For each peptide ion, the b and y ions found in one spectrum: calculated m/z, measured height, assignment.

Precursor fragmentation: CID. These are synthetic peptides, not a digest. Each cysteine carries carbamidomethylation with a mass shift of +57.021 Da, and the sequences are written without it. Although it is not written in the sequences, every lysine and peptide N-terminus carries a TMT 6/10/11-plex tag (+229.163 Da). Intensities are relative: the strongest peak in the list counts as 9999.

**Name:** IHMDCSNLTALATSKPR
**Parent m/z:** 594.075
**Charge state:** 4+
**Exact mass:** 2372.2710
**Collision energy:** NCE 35
m/z, Abundance, assignment
643.903, 9999, y(10)^2+
536.837, 9901, y(8)^2+
544.247, 9901, b(7)^2+
744.441, 9101, y(12)^2+
700.925, 8998, y(11)^2+
480.313, 7900, b(2)
363.694, 7597, b(4)^2+
588.315, 7499, y(14)^3+
824.456, 7001, y(13)^2+
501.319, 4599, y(7)^2+
443.709, 4399, b(5)^2+
881.970, 4299, y(14)^2+
444.777, 3798, y(6)^2+
600.789, 2900, b(8)^2+
726.381, 2600, b(4)
631.996, 2300, y(15)^3+
429.605, 2199, y(10)^3+
487.225, 1800, b(6)^2+
677.682, 1800, y(16)^3+
343.254, 1500, b(1)
611.354, 1400, b(3)
651.313, 1200, b(9)^2+
409.258, 1100, y(5)^2+
549.973, 1100, y(13)^3+
629.430, 1000, y(3)
315.218, 900, y(3)^2+
686.831, 900, b(10)^2+
272.172, 800, y(2)
817.509, 800, y(5)
888.546, 800, y(6)
240.660, 600, b(2)^2+
716.462, 600, y(4)
778.892, 600, b(12)^2+
886.411, 600, b(5)
306.180, 500, b(3)^2+
733.727, 500, b(16)^3+
829.416, 400, b(13)^2+
872.932, 400, b(14)^2+
947.490, 400, y(15)^2+
358.734, 300, y(4)^2+
743.373, 300, b(11)^2+
973.443, 300, b(6)
1087.486, 300, b(7)
175.119, 200, y(1)
273.175, 200, y(5)^3+
1001.630, 200, y(7)
1016.019, 200, y(16)^2+
1072.668, 200, y(8)
358.227, 100, y(8)^3+
1173.715, 100, y(9)

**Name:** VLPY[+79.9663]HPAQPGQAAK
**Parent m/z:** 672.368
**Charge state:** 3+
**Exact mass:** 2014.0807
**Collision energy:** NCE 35
m/z, Abundance, assignment
800.483, 9999, y(6)
608.310, 8998, b(8)^2+
646.409, 8700, y(4)
544.281, 4699, b(7)^2+
919.464, 3300, b(5)
548.819, 3000, y(9)^2+
460.236, 2099, b(5)^2+
447.313, 1700, y(2)
518.350, 1600, y(3)
376.276, 1400, y(1)
442.323, 1300, b(2)
400.745, 1200, y(6)^2+
749.376, 1200, b(11)^2+
843.932, 1200, y(13)^2+
928.541, 1100, y(7)
656.836, 900, b(9)^2+
784.895, 900, b(12)^2+
1215.612, 800, b(8)
329.239, 700, b(1)
703.430, 700, y(5)
787.390, 700, y(12)^2+
1087.554, 700, b(7)
464.774, 600, y(7)^2+
782.405, 600, b(4)
508.762, 500, b(6)^2+
685.347, 500, b(10)^2+
820.413, 500, b(13)^2+
999.578, 300, y(8)
1096.631, 300, y(9)
539.375, 200, b(3)
617.349, 200, y(10)^2+
738.864, 200, y(11)^2+
500.293, 100, y(8)^2+

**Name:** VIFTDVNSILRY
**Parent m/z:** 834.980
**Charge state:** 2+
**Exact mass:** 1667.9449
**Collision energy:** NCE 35
m/z, Abundance, assignment
864.494, 9999, y(7)
805.466, 9901, b(5)
1340.721, 5297, y(11)
744.443, 5000, b(11)^2+
1227.637, 4099, y(10)
329.239, 2800, b(1)
442.323, 2300, b(2)
1080.568, 2099, y(9)
589.391, 1400, b(3)
904.534, 1100, b(6)
979.521, 1100, y(8)
690.439, 800, b(4)
1018.577, 800, b(7)
1105.609, 800, b(8)
765.425, 600, y(6)
451.266, 400, y(3)
651.382, 400, y(5)
1218.693, 400, b(9)
1331.777, 400, b(10)
564.350, 200, y(4)
338.182, 100, y(2)

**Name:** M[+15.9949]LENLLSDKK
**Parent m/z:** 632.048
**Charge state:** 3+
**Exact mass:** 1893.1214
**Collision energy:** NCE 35
m/z, Abundance, assignment
367.270, 9999, y(2)^2+
638.405, 1428, y(7)^2+
759.934, 1428, b(9)^2+
1161.761, 1428, y(6)
468.300, 1190, y(4)^2+
759.469, 1190, y(9)^2+
524.842, 714, y(5)^2+
702.927, 714, y(8)^2+
376.276, 476, y(1)
377.206, 476, b(1)
581.384, 476, y(6)^2+
733.534, 476, y(2)
846.459, 476, b(5)
935.593, 476, y(4)

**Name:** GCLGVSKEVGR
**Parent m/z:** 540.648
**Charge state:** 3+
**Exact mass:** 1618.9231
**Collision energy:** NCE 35
m/z, Abundance, assignment
645.368, 9999, b(8)^2+
331.209, 7411, y(3)
723.413, 6376, b(10)^2+
694.902, 3794, b(9)^2+
580.847, 2759, b(7)^2+
617.328, 2759, b(4)
530.819, 2241, y(8)^2+
667.377, 1551, y(10)^2+
230.629, 1379, y(4)^2+
587.361, 1034, y(9)^2+
716.396, 1034, b(5)
175.119, 862, y(1)
447.222, 862, b(2)
452.774, 862, y(6)^2+
502.309, 690, y(7)^2+
460.251, 517, y(4)
560.306, 517, b(3)
232.140, 345, y(2)
287.192, 345, b(1)
409.258, 345, y(5)^2+
803.428, 172, b(6)
817.509, 172, y(5)
904.541, 172, y(6)

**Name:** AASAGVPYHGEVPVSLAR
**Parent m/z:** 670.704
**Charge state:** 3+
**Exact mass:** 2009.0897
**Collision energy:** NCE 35
m/z, Abundance, assignment
927.526, 9999, y(9)
686.403, 8505, b(6)
642.393, 7123, y(6)
662.854, 6323, y(12)^2+
532.796, 6205, y(10)^2+
635.325, 5976, b(11)^2+
684.859, 4711, b(12)^2+
587.335, 4253, b(5)
542.293, 4023, b(9)^2+
946.520, 3794, b(8)
570.804, 2529, b(10)^2+
741.462, 2413, y(7)
870.504, 1494, y(8)
918.496, 1379, b(17)^2+
614.328, 1034, y(11)^2+
1064.585, 1034, y(10)
530.314, 804, b(4)
826.436, 804, b(15)^2+
459.276, 690, b(3)
782.920, 575, b(14)^2+
301.207, 460, b(1)
372.244, 460, b(2)
545.341, 460, y(5)
733.385, 460, b(13)^2+
882.978, 460, b(16)^2+
1324.701, 460, y(12)
359.240, 345, y(3)
712.388, 345, y(13)^2+
776.418, 345, y(15)^2+
819.934, 345, y(16)^2+
1227.648, 345, y(11)
446.272, 230, y(4)
855.452, 230, y(17)^2+
371.235, 115, y(7)^2+
464.267, 115, y(9)^2+

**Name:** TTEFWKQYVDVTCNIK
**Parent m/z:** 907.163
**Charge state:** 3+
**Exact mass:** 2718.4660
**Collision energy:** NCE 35
m/z, Abundance, assignment
878.969, 9999, b(10)^2+
376.276, 5898, y(1)
489.360, 3899, y(2)
771.922, 2900, b(8)^2+
963.549, 2700, y(6)
864.481, 2500, y(5)
821.456, 2300, b(9)^2+
690.390, 1899, b(7)^2+
1078.576, 1899, y(7)
589.326, 1600, y(8)^2+
1116.064, 1400, b(14)^2+
928.503, 1300, b(11)^2+
626.361, 1200, b(6)^2+
763.433, 1200, y(4)
1080.090, 1200, y(13)^2+
1172.606, 1000, b(15)^2+
1177.645, 900, y(8)
561.308, 700, b(3)
1006.556, 600, y(12)^2+
603.403, 500, y(3)
708.377, 500, b(4)
1340.708, 500, y(9)
979.027, 400, b(12)^2+
1195.135, 400, y(15)^2+
331.218, 300, b(1)
894.456, 300, b(5)
1144.611, 300, y(14)^2+
913.516, 200, y(11)^2+
1059.042, 200, b(13)^2+
1251.714, 200, b(6)
1379.772, 200, b(7)
1468.767, 200, y(10)
432.266, 100, b(2)
1641.904, 100, b(9)
1756.931, 100, b(10)

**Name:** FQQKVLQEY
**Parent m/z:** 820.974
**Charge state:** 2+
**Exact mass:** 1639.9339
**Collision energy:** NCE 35
m/z, Abundance, assignment
665.916, 9999, b(7)^2+
730.437, 7699, b(8)^2+
601.887, 5400, b(6)^2+
545.345, 4499, b(5)^2+
495.810, 2600, b(4)^2+
1202.766, 1100, b(6)
1089.682, 1000, b(5)
990.614, 800, b(4)
377.239, 700, b(1)
505.297, 700, b(2)
1008.593, 700, y(6)
1264.710, 700, y(8)
633.356, 600, b(3)
1136.651, 500, y(7)
1330.825, 100, b(7)

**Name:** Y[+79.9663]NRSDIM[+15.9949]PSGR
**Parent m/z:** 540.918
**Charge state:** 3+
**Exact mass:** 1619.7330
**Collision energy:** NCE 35
m/z, Abundance, assignment
473.200, 9999, b(1)
676.345, 3200, y(6)
529.747, 3000, b(6)^2+
416.225, 2300, y(4)
603.265, 2099, b(7)^2+
372.176, 1600, b(3)^2+
563.261, 700, y(5)
723.818, 700, b(10)^2+
415.692, 400, b(4)^2+
587.243, 300, b(2)
878.404, 300, y(8)
175.119, 200, y(1)
232.140, 200, y(2)
517.756, 200, y(9)^2+
651.791, 200, b(8)^2+
791.372, 200, y(7)
695.307, 100, b(9)^2+

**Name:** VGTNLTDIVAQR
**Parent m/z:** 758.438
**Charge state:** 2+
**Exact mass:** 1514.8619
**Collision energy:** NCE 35
m/z, Abundance, assignment
586.367, 9999, y(5)
930.509, 9501, b(7)
1187.638, 3300, y(11)
1142.662, 1700, b(9)
1043.593, 1600, b(8)
601.351, 1300, b(4)
329.239, 1100, b(1)
714.435, 1000, b(5)
1213.699, 900, b(10)
1341.758, 900, b(11)
802.442, 800, y(7)
1029.569, 800, y(9)
701.394, 600, y(6)
815.482, 600, b(6)
915.526, 600, y(8)
473.283, 500, y(4)
487.308, 500, b(3)
1130.616, 500, y(10)
374.215, 400, y(3)
386.260, 400, b(2)
303.178, 100, y(2)

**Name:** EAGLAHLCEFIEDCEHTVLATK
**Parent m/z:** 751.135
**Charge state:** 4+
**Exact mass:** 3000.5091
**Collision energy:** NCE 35
m/z, Abundance, assignment
818.726, 9999, b(19)^3+
661.445, 8100, y(4)
781.031, 6699, b(18)^3+
548.361, 6000, y(3)
376.276, 5698, y(1)
404.729, 5297, b(6)^2+
671.393, 4699, b(5)
714.326, 4299, b(16)^3+
477.323, 3798, y(2)
1040.998, 3798, y(15)^2+
679.342, 3701, b(10)^2+
857.919, 3601, b(13)^2+
1002.456, 3000, b(15)^2+
735.884, 2700, b(11)^2+
760.513, 2600, y(5)
842.405, 2500, b(20)^3+
605.808, 2300, b(9)^2+
766.385, 2300, y(11)^2+
800.406, 2300, b(12)^2+
861.561, 2300, y(6)
541.287, 2099, b(8)^2+
461.271, 1999, b(7)^2+
1097.540, 1999, y(16)^2+
822.927, 1800, y(12)^2+
896.461, 1800, y(13)^2+
960.982, 1600, y(14)^2+
732.029, 1500, y(16)^3+
808.451, 1500, b(6)
644.350, 1300, y(9)^2+
548.954, 1200, y(12)^3+
600.355, 1200, b(4)
701.864, 1200, y(10)^2+
876.087, 1200, b(21)^3+
937.934, 1000, b(14)^2+
801.394, 700, y(18)^3+
499.813, 500, y(7)^2+
921.536, 500, b(7)
1127.662, 500, y(8)
487.271, 400, b(3)
511.259, 400, y(11)^3+
694.334, 400, y(15)^3+
1070.985, 400, b(16)^2+
359.213, 300, b(1)
331.226, 200, y(4)^2+
564.335, 200, y(8)^2+
998.620, 200, y(7)
1171.043, 200, b(18)^2+
839.089, 100, y(19)^3+
881.775, 100, y(21)^3+
1402.720, 100, y(10)